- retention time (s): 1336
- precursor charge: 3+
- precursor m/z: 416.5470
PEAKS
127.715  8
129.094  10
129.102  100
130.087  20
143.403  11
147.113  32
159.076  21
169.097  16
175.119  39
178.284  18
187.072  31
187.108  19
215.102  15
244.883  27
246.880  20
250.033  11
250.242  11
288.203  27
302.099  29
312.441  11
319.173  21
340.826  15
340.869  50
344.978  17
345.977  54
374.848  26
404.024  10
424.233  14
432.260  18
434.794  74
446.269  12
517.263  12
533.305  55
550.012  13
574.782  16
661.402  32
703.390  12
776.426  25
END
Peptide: VDADADKTLGSR
Conf.: 0.99
Modifications: none | Share of listed intensity explained: 31% | Cleavages seen: 9 of 11 | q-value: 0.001 | Measured neutral mass: 1246.619 Da | Order not shown by the fragments: A3-D4, G10-S11
Annotation: 175.12 (y1), 319.17 (y3), 432.26 (y4), 533.31 (y5), 661.40 (y6), 776.43 (y7), 424.23 (y8 2+), 517.26 (y10 2+), 574.78 (y11 2+), 215.10 (b2), 187.11 (a2), 302.10 (int. DAD)

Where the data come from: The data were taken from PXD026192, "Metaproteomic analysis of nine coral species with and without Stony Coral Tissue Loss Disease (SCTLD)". Digestion was done with trypsin. Note that the instrument was Orbitrap Fusion Lumos.